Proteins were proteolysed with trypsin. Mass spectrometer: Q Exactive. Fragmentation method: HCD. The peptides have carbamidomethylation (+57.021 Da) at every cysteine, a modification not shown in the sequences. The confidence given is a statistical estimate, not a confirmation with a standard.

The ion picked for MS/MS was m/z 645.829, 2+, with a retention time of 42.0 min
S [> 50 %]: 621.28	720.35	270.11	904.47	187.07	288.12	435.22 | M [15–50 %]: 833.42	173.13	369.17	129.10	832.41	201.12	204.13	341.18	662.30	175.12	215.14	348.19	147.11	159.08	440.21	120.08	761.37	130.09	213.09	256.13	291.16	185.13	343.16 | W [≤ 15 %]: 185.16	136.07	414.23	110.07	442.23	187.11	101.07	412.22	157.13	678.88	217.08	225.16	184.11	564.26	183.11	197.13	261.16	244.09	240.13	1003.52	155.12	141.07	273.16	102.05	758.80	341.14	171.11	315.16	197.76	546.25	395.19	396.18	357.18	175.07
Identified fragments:
147.11: y1
204.13: y2
291.16: y3
348.19: y4
435.22: y5
564.26: y6
621.28: y7
720.35: y8
833.42: y9
1003.52: y11
187.07: b2
288.12: b3
129.10: y1-H2O
130.09: y1-NH3
187.11: y2-NH3
273.16: y3-H2O
546.25: y6-H2O
270.11: b3-H2O
440.21: b5-H2O
159.08: a2
171.11: internal-LG
197.13: internal-TL-H2O
215.14: internal-TL
217.08: internal-ES
102.05: immonium E
Putative peptide: GETLGIVGESGSGK
Assignment confidence: probable, 90%
Next best: GETLGLVGESGSGK (outside chance, 5%)
The sequence fits with Ile and with Leu.
Molecular formula: C53H91N15O22 | Calculated mass: 1289.6463 Da | Cleavages seen: 11 of 13 | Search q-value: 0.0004 | Observed mass: 1289.643 Da | Order not shown by the fragments: G1-E2, L4-G5